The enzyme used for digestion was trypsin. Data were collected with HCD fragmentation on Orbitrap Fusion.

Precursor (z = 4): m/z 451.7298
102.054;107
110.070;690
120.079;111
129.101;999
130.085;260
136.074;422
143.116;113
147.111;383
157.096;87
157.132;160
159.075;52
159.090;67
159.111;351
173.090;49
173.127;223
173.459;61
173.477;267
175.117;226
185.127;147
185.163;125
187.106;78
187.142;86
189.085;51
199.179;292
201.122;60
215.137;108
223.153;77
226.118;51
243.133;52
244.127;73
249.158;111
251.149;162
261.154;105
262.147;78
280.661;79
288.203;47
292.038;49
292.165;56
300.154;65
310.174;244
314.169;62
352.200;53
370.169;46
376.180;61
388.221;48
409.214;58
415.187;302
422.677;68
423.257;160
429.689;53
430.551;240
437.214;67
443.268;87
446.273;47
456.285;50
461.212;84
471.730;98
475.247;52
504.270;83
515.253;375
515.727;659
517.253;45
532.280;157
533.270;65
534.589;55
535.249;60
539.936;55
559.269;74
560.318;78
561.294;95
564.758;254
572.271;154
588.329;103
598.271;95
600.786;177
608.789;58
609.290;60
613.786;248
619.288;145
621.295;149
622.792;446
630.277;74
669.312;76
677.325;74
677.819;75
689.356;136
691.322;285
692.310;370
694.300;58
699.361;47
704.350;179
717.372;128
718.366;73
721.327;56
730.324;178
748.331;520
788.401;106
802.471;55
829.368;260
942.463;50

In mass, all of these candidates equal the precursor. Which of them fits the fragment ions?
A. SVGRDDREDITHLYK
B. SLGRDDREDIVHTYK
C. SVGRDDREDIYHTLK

SVGRDDREDITHLYK, listed as A. Tally of matched b and y ions: 16 for A, 3 for B and 9 for C.

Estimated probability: 99%
Fragment annotation: y1 +K at 147.111; y2 +Y at 310.174; y3 +L at 423.257; y4 +H at 560.318; y4^2+ at 280.661; y10^3+ at 430.551; y13^3+ +GRD at 539.936; b2 +SV at 187.106; b3 +G at 244.127; b5 +RD at 515.253; b6 +D at 630.277; b9^2+ +RED at 515.727; b10^2+ +I at 572.271; b11^2+ +T at 622.792; b12^2+ +H at 691.322; b12^3+ at 461.212; y1-H2O at 129.101; y1-NH3 at 130.085; y2-H2O at 292.165; b3-H2O at 226.118; b11-H2O^2+ at 613.786; a2 at 159.111; immonium E at 102.054; immonium H at 110.070; immonium Y at 136.074